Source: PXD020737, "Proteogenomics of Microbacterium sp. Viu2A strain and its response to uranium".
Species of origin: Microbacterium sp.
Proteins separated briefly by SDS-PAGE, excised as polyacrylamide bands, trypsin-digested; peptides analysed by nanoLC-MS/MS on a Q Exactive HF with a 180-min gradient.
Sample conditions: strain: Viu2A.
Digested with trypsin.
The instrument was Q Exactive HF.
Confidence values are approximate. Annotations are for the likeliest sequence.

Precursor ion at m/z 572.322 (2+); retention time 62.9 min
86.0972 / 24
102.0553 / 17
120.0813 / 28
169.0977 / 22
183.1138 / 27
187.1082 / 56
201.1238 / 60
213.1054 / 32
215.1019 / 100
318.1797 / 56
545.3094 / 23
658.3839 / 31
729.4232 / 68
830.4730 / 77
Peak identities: 86.0972 (Imm-L/I); 183.1138 (internal VT-H2O); 187.1082 (a2); 201.1238 (internal VT); 215.1019 (b2); 318.1797 (y3); 545.3094 (y5); 658.3839 (y6); 729.4232 (y7); 830.4730 (y8)
Peptide candidates:
1. VDVTALNLNGK [firm, 99%]
Formula: C49H86N14O17; Share of listed intensity explained: 84%